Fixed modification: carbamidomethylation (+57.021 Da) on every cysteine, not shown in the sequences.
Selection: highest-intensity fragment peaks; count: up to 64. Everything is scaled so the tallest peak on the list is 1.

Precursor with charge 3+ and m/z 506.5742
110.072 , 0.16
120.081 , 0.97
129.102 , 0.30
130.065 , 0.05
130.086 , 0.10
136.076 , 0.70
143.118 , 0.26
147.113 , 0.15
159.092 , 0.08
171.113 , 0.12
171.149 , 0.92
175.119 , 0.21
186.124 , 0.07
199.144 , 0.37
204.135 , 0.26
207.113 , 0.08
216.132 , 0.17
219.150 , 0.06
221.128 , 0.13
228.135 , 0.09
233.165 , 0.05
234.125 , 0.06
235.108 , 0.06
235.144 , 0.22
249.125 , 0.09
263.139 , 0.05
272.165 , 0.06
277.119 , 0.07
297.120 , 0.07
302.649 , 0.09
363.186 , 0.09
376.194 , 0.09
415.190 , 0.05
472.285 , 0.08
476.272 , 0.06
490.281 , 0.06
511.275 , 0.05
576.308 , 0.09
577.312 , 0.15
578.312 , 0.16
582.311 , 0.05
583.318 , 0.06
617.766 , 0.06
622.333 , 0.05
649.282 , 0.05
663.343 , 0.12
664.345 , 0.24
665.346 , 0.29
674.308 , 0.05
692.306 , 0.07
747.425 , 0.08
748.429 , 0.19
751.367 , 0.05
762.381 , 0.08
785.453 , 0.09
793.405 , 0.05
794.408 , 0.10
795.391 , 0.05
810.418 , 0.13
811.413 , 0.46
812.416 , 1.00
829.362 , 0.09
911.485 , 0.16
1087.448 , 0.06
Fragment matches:
| m/z | ion |
|---|---|
| 147.11 | y1 |
| 204.14 | y2 |
| 692.31 | y6 |
| 829.36 | y7 |
| 415.19 | y7^2 |
| 1087.45 | y9 |
| 617.77 | y10^2 |
| 674.31 | y11^2 |
| 171.11 | b2 |
| 129.10 | y1-H2O |
| 130.09 | y1-NH3 |
| 186.12 | y2-H2O |
| 143.12 | a2 |
| 110.07 | imm(H) |
| 120.08 | imm(F) |
Shortlist:
* IGLFEEHEETEGK 0.99
PTMs: none
Monoisotopic mass: 1516.7046 Da
Bond coverage: 7 of 12
From protein: Calcium-transporting ATPase (EmuJ_000244800, A0A087W259)
Organism: Echinococcus multilocularis
Observed mass: 1516.701 Da

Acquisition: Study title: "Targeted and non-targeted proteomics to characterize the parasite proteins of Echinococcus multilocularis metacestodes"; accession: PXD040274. The specimen is from Echinococcus multilocularis. Sample conditions: material: metacestode vesicle tissue; method: nanoLC C18, Q Exactive, data-dependent label-free. The protease used was trypsin. Note that fragmentation was by HCD.